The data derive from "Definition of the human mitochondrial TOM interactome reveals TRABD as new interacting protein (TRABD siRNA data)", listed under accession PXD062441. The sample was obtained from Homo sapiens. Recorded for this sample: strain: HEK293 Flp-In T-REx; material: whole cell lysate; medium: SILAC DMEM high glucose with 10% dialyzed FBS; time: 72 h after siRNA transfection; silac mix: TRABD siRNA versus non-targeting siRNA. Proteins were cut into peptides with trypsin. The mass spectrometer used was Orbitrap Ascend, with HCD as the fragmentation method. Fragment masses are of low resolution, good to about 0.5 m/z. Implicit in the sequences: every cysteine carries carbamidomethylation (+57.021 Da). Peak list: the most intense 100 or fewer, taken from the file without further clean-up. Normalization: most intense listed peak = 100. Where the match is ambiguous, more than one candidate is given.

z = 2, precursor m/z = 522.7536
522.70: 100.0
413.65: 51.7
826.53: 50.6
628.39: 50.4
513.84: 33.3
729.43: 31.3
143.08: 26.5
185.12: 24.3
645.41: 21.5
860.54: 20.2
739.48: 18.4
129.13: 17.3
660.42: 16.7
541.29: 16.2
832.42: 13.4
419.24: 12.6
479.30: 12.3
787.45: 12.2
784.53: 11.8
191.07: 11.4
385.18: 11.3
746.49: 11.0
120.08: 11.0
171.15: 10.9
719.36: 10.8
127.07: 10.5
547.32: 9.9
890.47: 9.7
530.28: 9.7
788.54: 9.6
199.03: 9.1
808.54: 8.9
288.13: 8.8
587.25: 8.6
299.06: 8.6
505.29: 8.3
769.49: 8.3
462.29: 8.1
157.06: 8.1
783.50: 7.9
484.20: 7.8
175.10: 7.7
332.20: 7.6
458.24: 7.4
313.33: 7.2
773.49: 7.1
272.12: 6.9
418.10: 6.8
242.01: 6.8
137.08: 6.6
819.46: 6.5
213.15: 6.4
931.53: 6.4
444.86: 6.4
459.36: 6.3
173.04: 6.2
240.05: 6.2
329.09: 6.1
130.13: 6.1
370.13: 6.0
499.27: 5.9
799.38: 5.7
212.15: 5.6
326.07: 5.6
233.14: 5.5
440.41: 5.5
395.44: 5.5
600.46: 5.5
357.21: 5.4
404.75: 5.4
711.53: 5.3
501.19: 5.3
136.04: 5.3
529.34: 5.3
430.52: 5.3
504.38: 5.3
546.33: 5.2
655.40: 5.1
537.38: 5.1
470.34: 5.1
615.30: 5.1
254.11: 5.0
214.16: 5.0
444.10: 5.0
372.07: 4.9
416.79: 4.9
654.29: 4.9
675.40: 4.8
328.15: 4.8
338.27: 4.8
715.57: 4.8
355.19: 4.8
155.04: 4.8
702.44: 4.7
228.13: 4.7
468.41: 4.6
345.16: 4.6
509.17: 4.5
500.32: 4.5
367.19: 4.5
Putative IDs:
#1 SMPTSGALDR[Label:13C(6)15N(4)] | 99%
Mods: a heavy SILAC label on R10; Elemental formula: C35[13C]6H71N9[15N]4O16S; Theoretical neutral mass: 1043.4945 Da; Mass error: -1.8 ppm; Matched intensity: 24%; Bonds covered: 6 of 9; Source protein: Phosphoglucomutase-1 (PGM1, P36871); Position in protein: 334-343
Assignments: 185.12 y1; 191.07 a2; 288.13 a3; 484.20 y4; 504.38 b5; 513.84 prec-H2O(2+); 541.29 y5; 628.39 y6; 729.43 y7; 826.53 y8; 860.54 b9